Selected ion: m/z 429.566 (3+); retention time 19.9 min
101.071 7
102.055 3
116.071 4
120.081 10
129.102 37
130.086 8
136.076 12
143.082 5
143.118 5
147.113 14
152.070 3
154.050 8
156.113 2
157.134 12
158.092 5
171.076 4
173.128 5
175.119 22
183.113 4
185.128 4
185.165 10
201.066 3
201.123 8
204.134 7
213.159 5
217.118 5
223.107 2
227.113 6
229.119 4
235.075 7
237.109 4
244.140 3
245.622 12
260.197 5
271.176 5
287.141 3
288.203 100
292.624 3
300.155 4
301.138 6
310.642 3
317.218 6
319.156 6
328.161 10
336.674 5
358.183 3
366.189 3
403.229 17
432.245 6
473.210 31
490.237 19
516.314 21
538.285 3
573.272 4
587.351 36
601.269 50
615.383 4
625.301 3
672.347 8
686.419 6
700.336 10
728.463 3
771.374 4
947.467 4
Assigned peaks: 101.071 is Q immonium, 157.134 is int(AL-CO), 158.092 is y1-NH3, 175.119 is y1, 185.128 is int(AL), 201.123 is int(LD-CO), 227.113 is b2-NH3, 229.119 is int(LD), 237.109 is b4++, 244.140 is b2, 271.176 is y2-NH3, 288.203 is y2, 292.624 is b5-NH3++, 300.155 is int(ALD), 301.138 is b5++, 358.183 is b3, 403.229 is y3, 473.210 is b4, 516.314 is y4, 573.272 is a5, 587.351 is y5, 601.269 is b5, 672.347 is a6, 686.419 is y6, 700.336 is b6, 771.374 is b7
Ranking:
#1 SRNDQVALDIR 99%
Modified residues: none
Molecular formula: C52H91N19O19
Bonds covered: 9 of 10
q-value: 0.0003
Organism: Acetivibrio thermocellus
Observed mass: 1285.676 Da

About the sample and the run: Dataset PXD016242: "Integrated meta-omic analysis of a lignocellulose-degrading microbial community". The enzyme used for digestion was trypsin. Spectra from Q Exactive, fragmentation method HCD.